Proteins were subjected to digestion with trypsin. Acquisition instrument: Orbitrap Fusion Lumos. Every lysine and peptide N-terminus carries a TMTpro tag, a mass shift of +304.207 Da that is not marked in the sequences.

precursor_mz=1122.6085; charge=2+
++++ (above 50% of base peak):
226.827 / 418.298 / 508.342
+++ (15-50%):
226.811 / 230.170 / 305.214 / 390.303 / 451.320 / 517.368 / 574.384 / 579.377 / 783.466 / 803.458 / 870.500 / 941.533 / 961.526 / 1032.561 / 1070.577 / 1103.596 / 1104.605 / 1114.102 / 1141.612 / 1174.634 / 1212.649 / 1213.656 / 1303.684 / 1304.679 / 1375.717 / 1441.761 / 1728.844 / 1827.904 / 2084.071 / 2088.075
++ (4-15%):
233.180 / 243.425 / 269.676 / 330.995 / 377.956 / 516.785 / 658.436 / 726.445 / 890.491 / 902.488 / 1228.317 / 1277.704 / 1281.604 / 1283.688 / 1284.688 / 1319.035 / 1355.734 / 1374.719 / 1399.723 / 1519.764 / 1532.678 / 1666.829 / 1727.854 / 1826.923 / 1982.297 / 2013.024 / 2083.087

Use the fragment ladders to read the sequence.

The precursor m/z of 1122.6085 at charge 2+ translates to a neutral mass of 2243.202 Da.

We read the y series from the C-terminus, starting from water plus a proton (19.018):
y1 451.320: +432.302 = K(+304.21)
y2 508.342: +57.022 = G
y3 579.377: +71.035 = A
y4 726.445: +147.068 = F
y5 783.466: +57.021 = G
y6 870.500: +87.034 = S
y7 941.533: +71.033 = A
y8 1070.577: +129.044 = E
y9 1141.612: +71.035 = A
y10 1212.649: +71.037 = A
y11 1283.688: +71.039 = A
y13 1441.761: +158.073 = tentatively A + S, or G + T, order unknown
y(n) 1727.854: +286.093 = a gap, not read here
y(n) 1826.923: +99.069 = V
The whole peptide (MH+) lies 417.29 above the last y ion, matching L/I with the terminal +304.21

Starting from a proton (1.007), the b series reads from the N-terminus:
b1 418.298: +417.291 = L/I with the terminal +304.21
b2 517.368: +99.070 = V
b3 574.384: +57.016 = G
b(n) 803.458: +229.074 = tentatively D + N, order unknown
b(n) 890.491: +87.033 = S
b(n) 961.526: +71.035 = A
b(n) 1032.561: +71.035 = A
b(n) 1103.596: +71.035 = A
b(n) 1174.634: +71.038 = A
b(n) 1303.684: +129.050 = E
b(n) 1374.719: +71.035 = A

Together the steps give LVG<229.074>SAAAAEASGFAGK, with each open stretch written as its mass. L = Leu or Ile.

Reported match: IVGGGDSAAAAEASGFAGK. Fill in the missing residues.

- GGD: calculated 229.070, observed 229.074
Peptide mass: 2243.204 Da (calculated).

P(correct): 99%
Labelled peaks: cleaved tag at 305.214 | a1 at 390.303 | b1 at 418.298 | y1 at 451.320 | y2 at 508.342 | b2 at 517.368 | b3 at 574.384 | y3 at 579.377 | y4 at 726.445 | y5 at 783.466 | b6 at 803.458 | y6 at 870.500 | b7 at 890.491 | y7 at 941.533 | b8 at 961.526 | b9 at 1032.561 | y8 at 1070.577 | b10 at 1103.596 | b10 iso1 at 1104.605 | prec-NH3^2+ at 1114.102 | y9 at 1141.612 | b11 at 1174.634 | y10 at 1212.649 | y10 iso1 at 1213.656 | y11 at 1283.688 | y11 iso1 at 1284.688 | b12 at 1303.684 | b12 iso1 at 1304.679 | b13 at 1374.719 | b13 iso1 at 1375.717 | y13 at 1441.761 | y17 at 1727.854 | y17 iso1 at 1728.844 | y18 at 1826.923